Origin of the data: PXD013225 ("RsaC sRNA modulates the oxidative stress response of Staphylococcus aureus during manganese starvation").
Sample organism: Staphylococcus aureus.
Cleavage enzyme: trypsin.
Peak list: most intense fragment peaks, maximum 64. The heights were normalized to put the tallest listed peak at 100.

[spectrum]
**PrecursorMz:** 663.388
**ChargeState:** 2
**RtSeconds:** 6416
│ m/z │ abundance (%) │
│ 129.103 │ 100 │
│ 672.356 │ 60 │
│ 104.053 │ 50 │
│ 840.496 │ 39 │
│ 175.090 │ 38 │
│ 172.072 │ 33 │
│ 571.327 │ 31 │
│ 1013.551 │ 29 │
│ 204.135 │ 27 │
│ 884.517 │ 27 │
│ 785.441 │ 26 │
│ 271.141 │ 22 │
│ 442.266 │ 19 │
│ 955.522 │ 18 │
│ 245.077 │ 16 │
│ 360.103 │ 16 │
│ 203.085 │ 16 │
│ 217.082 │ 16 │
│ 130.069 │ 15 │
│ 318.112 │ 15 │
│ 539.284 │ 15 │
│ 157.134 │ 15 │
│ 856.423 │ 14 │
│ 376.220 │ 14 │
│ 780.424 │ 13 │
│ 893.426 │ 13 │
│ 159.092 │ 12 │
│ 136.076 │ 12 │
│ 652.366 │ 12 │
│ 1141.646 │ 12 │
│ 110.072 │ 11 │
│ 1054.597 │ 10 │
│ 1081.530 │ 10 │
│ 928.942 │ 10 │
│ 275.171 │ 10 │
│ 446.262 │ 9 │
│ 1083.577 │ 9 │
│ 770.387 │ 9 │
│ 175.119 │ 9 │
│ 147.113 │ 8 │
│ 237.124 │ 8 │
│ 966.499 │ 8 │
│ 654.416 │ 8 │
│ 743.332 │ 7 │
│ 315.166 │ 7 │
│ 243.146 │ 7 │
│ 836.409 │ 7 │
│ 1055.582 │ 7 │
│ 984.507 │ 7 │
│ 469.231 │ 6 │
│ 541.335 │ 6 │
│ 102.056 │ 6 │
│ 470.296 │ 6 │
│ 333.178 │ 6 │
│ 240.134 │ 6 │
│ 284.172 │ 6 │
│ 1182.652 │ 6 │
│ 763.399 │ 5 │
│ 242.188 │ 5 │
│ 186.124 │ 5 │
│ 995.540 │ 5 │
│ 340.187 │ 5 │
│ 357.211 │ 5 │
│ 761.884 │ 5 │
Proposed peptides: {"ALKEVLPELEGK": "99%"}
PTMs: none | Chemical formula: C60H104N14O19 | Monoisotopic mass: 1324.7602 Da | Backbone bonds with an ion: 9 of 11 | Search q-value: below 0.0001 | Source protein: Glyceraldehyde-3-phosphate dehydrogenase 2 (gapA2, P64180) | Residues: 216-227 | Species: Staphylococcus aureus | Observed mass: 1324.761 Da | Residues whose order the peaks leave open: A1-L2, P7-E8
Interpreted peaks:
102.056 → immonium E
129.103 → y1-H2O
147.113 → y1
157.134 → a2
186.124 → y2-H2O
204.135 → y2
315.166 → y3-H2O
333.178 → y3
340.187 → LPE internal
357.211 → KEV internal
442.266 → b4
446.262 → y4
469.231 → PELE internal
470.296 → LKEV internal
541.335 → b5
571.327 → y10(2+)
654.416 → b6
672.356 → y6
785.441 → y7
884.517 → y8
995.540 → y9-H2O
1013.551 → y9
1141.646 → y10
Probable co-eluting peptide: MADMNNEVVKLSEENHK (3+), giving b2 203.085, y2 284.172, b3 318.112, y6 743.332, y8 984.507, y9 1083.577, y10 1182.652